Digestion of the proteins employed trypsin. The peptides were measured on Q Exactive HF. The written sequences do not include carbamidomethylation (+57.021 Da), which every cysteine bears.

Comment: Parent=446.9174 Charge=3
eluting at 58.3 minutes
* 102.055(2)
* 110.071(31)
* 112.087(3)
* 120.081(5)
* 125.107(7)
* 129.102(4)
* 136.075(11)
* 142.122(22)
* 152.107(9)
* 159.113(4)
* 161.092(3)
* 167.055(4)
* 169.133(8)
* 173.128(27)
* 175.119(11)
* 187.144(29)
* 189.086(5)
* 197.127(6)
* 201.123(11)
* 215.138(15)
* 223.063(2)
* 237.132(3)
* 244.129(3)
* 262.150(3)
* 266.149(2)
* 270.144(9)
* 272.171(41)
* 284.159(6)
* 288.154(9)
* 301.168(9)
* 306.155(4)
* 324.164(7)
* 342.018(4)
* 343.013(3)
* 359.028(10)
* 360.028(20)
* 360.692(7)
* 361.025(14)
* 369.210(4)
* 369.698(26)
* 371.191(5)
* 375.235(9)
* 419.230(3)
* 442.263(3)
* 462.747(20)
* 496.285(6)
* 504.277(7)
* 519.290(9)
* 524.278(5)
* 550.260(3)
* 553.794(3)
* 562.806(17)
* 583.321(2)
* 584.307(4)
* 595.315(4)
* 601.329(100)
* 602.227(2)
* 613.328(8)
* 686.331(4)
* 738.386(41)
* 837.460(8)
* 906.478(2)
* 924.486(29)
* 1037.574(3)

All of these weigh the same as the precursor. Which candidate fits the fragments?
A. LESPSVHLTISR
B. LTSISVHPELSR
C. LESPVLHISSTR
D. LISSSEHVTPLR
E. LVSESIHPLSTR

The answer is B, LTSISVHPELSR.

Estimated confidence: 99%
Ions assigned: 175.119 -> y1, 262.150 -> y2, 375.235 -> y3, 504.277 -> y4, 601.329 -> y5, 301.168 -> y5++, 738.386 -> y6, 369.698 -> y6++, 837.460 -> y7, 419.230 -> y7++, 924.486 -> y8, 462.747 -> y8++, 1037.574 -> y9, 519.290 -> y9++, 562.806 -> y10++, 613.328 -> y11++, 215.138 -> b2, 244.129 -> y4-NH3++, 583.321 -> y5-H2O, 584.307 -> y5-NH3, 360.692 -> y6-H2O++, 906.478 -> y8-H2O, 553.794 -> y10-H2O++, 197.127 -> b2-H2O, 284.159 -> b3-H2O, 187.144 -> a2, 161.092 -> int(TS-CO), 173.128 -> int(SI-CO), 189.086 -> int(TS), 201.123 -> int(SI), 237.132 -> int(VH), 270.144 -> int(SIS-H2O), 288.154 -> int(SIS), 306.155 -> int(SVH-H2O), 324.164 -> int(SVH), 102.055 -> imm(E), 110.071 -> imm(H), 112.087 -> imm(R-NH3)